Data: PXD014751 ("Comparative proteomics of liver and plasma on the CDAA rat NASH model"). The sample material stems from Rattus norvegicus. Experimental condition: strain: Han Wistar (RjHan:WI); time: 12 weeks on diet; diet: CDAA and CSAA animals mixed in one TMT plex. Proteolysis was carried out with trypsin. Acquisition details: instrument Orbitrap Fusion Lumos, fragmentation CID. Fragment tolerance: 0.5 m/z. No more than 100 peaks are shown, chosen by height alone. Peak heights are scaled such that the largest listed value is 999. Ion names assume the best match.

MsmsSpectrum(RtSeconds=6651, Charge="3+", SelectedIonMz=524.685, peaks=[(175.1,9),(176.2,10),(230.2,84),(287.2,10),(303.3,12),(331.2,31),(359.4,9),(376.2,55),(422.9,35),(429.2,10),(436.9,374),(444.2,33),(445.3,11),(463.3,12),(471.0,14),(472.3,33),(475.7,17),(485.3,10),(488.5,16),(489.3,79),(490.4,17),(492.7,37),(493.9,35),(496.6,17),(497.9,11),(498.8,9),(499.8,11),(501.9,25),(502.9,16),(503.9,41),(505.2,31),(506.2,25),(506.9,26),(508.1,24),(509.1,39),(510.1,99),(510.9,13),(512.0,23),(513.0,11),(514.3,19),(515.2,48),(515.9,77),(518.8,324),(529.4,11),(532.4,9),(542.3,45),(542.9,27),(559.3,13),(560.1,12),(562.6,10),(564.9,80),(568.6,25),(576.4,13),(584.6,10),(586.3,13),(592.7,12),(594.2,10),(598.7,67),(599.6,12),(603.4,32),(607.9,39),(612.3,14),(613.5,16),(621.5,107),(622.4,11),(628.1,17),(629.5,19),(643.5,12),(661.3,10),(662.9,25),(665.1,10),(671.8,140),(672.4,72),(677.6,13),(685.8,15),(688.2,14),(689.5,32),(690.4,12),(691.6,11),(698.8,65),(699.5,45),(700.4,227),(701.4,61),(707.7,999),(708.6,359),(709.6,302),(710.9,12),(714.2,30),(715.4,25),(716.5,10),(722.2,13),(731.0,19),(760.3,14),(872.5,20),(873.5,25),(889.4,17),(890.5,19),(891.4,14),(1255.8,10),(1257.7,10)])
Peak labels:
331.2,b(1)
376.2,y(1)
436.9,b(4) 2+
444.2,b(2)
445.3,b(2) 13C
472.3,y(2)-NH3
489.3,y(2)
490.4,y(2) 13C
515.2,b(3)
518.8,p-H2O 3+
542.3,b(6) 2+
564.9,y(6) 2+
598.7,b(7) 2+
603.4,y(3)
621.5,y(7) 2+
700.4,y(4)
701.4,y(4) 13C
Putative peptide: [TMT6plex]-TLAK[TMT6plex]PNLK[TMT6plex], 0.99
Mods: a TMT 6/10/11-plex tag on the N-terminus, a TMT 6/10/11-plex tag on K4 and a TMT 6/10/11-plex tag on K8
Chemical formula: C64[13C]12H133N14[15N]3O17
Explained intensity: 32%
Backbone bonds with an ion: 7 of 7